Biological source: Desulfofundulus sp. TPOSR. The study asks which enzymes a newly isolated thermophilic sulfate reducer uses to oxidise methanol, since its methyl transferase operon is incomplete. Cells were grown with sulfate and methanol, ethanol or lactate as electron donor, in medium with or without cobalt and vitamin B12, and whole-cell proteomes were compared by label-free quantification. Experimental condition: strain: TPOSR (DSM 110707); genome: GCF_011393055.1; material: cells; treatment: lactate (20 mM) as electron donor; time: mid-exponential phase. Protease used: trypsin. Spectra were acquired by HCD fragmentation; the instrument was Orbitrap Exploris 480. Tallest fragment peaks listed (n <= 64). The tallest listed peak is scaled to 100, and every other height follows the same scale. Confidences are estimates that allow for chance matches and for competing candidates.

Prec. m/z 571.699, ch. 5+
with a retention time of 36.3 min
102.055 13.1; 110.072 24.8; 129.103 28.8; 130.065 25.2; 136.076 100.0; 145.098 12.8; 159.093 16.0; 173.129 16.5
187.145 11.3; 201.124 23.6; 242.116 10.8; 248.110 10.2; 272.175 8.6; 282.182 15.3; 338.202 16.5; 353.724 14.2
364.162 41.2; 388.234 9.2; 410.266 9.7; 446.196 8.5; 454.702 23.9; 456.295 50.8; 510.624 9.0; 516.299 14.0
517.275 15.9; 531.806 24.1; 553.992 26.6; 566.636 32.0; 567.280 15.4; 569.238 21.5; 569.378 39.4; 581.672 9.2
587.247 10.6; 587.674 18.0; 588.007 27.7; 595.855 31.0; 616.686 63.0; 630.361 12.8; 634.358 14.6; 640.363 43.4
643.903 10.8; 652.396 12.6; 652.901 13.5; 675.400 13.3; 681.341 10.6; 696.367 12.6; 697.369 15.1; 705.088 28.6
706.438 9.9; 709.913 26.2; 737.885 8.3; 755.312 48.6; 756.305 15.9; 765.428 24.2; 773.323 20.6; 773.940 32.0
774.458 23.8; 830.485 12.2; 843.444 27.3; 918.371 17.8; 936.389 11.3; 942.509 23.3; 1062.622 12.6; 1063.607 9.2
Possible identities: {"EGERDWYASTIQDIKGGELHIALPR": "confident"}
Modifications: none
Elemental formula: C126H196N36O40
Calculated monoisotopic mass: 2853.4410 Da
Explained intensity: 61%
Bonds covered: 16 of 24
Measured neutral mass: 2853.459 Da
Residues the ladder does not order: E1-D5, G16-E18, A22-L23, P24-R25
Fragment ions: 272.175 y2 +PR | 456.295 y4 +AL | 569.378 y5 +I | 706.438 y6 +H | 353.724 y6 2+ | 410.266 y7 2+ +L | 1062.622 y10 +GGE | 531.806 y10 2+ | 595.855 y11 2+ +K | 652.396 y12 2+ +I | 709.913 y13 2+ +D | 773.940 y14 2+ +Q | 516.299 y14 3+ | 830.485 y15 2+ +I | 553.992 y15 3+ | 587.674 y16 3+ +T | 616.686 y17 3+ +S | 640.363 y18 3+ +A | 587.247 b5 | 773.323 b6 +W | 936.389 b7 +Y | 765.428 y14-NH3 2+ | 569.238 b5-H2O | 755.312 b6-H2O | 756.305 b6-NH3 | 918.371 b7-H2O | 102.055 a1 | 282.182 internal-ALP | 110.072 immonium H | 136.076 immonium Y | 159.093 immonium W | 588.007 y16 3+ isotope | 652.901 y12 2+ isotope